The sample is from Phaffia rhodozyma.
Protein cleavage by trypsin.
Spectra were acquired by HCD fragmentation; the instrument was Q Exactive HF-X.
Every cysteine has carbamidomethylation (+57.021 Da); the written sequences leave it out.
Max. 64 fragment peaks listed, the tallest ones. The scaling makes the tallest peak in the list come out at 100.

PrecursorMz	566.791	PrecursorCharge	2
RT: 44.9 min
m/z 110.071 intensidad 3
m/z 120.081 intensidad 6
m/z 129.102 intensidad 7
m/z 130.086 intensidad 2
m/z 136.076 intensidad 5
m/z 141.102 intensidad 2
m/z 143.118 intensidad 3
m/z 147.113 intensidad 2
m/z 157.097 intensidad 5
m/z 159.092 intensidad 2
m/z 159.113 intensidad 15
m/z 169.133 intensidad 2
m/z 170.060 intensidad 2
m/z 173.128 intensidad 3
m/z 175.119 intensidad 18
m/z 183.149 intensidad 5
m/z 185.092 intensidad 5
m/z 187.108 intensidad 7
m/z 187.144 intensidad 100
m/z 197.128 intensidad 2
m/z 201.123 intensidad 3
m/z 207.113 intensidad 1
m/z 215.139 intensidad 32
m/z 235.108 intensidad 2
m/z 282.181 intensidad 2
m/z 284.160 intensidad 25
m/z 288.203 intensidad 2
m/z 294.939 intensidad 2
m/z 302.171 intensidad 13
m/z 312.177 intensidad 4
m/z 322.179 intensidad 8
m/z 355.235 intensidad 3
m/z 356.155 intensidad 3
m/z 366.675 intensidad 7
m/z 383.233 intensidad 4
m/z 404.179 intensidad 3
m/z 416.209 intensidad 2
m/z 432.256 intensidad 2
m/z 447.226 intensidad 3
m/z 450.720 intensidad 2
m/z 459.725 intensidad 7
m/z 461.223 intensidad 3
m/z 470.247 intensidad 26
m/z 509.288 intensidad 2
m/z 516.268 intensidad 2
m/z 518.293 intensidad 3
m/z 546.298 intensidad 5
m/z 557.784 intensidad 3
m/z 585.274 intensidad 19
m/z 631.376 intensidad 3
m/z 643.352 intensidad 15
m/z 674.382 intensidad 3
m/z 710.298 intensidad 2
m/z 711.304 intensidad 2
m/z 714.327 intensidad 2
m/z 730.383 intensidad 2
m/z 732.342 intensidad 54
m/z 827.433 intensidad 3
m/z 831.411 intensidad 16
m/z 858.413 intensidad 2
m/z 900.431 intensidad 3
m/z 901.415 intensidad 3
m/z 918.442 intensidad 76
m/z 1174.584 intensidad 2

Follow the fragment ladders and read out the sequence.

Taking the precursor at m/z 566.791 with its charge of 2+, we get a neutral mass of 1131.567 Da.

y series, read from the C-terminus, starting from water plus a proton (19.018):
y1 175.119: +156.101 = R
y2 312.177: +137.058 = H
y4 470.247: +158.070 = a gap that may be A + S, or G + T (this step gives no order)
y5 585.274: +115.027 = D
y6 732.342: +147.068 = F
y7 831.411: +99.069 = V
y8 918.442: +87.031 = S
Going from the last y ion to the whole peptide (MH+): 214.13 = a gap that may be L/I + T (this step gives no order)

b ions read from the N-terminal end; the starting point is a proton (1.007):
b2 215.139: +214.132 = a gap that may be L/I + T (this step gives no order)
b3 302.171: +87.032 = S

These steps get as far as <gap 214.132>SVFD<gap 158.070>HR, leaving the gaps open.

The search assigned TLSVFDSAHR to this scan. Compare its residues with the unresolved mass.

214.132 Da is TL, whose residues add up to 214.132.
158.070 Da is SA, whose residues add up to 158.069.
Calculated mass 1131.567 Da; observed 1131.567 Da.

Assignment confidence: 0.99
Ion assignments:
187.144 → a2+
918.442 → y8+
732.342 → y6+
215.139 → b2+
470.247 → y4+
284.160 → b3-H2O+
585.274 → y5+
175.119 → y1+
831.411 → y7+
159.113 → internal-SV-CO
302.171 → b3+
366.675 → y6++
459.725 → y8++
187.108 → internal-SV
120.081 → immonium F
383.233 → b4-H2O+
312.177 → y2+
900.431 → y8-H2O+
110.071 → immonium H
557.784 → precursor-H2O++
173.128 → internal-LS-CO
901.415 → y8-NH3+
201.123 → internal-LS
714.327 → y6-H2O+
416.209 → y7++
450.720 → y8-H2O++
197.128 → b2-H2O+
516.268 → y9++